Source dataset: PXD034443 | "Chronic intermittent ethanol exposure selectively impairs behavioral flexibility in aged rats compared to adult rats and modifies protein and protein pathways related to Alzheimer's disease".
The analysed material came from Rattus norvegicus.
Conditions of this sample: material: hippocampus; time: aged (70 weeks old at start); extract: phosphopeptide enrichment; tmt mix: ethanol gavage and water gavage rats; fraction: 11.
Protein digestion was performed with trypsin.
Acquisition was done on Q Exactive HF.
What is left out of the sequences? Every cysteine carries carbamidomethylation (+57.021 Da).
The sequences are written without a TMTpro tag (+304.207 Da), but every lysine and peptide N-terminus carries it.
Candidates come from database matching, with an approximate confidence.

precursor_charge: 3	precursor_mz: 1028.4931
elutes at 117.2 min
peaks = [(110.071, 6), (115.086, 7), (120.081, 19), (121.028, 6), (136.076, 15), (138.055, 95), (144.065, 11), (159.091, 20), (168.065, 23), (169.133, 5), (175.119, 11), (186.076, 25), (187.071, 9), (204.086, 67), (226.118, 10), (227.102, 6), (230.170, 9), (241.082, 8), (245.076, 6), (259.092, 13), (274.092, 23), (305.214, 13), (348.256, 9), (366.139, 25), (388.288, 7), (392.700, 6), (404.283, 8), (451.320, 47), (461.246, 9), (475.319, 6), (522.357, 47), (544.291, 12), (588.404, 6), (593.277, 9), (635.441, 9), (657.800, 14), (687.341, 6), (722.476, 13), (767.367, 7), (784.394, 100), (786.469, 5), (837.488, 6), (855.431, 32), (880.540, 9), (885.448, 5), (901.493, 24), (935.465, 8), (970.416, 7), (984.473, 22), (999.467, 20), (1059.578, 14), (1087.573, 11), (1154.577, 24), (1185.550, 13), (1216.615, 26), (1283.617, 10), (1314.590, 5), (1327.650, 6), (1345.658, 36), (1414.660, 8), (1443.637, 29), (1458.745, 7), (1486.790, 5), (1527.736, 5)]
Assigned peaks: 175.119 y1; 461.246 y5; 687.341 y7; 784.394 y8; 392.700 y8 2+; 855.431 y9; 984.473 y10; 1154.577 y12; 1283.617 y13; 1414.660 y14; 1527.736 y15; 404.283 b1; 475.319 b2; 588.404 b3; 999.467 b6; 1185.550 b7; 1314.590 b8; 1443.637 b9; 767.367 y8-NH3; 786.469 b5-H3PO4; 901.493 b6-H3PO4; 1087.573 b7-H3PO4; 1216.615 b8-H3PO4; 1345.658 b9-H3PO4; 1458.745 b10-H3PO4; 187.071 int(EG); 227.102 int(PE); 241.082 int(EE-H2O); 245.076 int(ED); 259.092 int(EE); 159.091 imm W; 305.214 intact tag
Possible peptides: {"VALS[Phospho]EDWEEILMEGLEAPPEAGSAR": "confident"}
PTMs: phosphorylation on S4
Chemical formula: C125[13C]7H209N30[15N]2O48PS
Calculated mass: 3082.4531 Da
Mass error: +1.4 ppm
Matched intensity: 47%
Backbone bonds with an ion: 17 of 24
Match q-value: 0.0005